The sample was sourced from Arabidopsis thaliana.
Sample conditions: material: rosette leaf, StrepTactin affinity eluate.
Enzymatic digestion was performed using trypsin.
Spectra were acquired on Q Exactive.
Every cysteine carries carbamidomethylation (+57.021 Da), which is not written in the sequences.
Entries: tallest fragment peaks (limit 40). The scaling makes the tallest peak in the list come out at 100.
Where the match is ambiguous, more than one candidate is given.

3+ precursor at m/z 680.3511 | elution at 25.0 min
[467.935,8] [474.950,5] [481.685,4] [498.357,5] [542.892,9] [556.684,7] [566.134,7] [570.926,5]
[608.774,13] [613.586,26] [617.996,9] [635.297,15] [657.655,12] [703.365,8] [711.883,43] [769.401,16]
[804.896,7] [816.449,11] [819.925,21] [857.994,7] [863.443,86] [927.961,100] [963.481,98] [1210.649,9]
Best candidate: IAESTDGRPHEMSVVAALR [90%]
Modifications: none
Matched intensity: 69%
Bond coverage: 6 of 18
Measured neutral mass: 2038.031 Da
Residues whose order the peaks leave open: G7-R19
Labelled peaks:
| m/z | ion |
|---|---|
| 927.961 | y17++ |
| 963.481 | y18++ |
| 863.443 | y16++ |
| 711.883 | y13++ |
| 819.925 | y15++ |
| 769.401 | y14++ |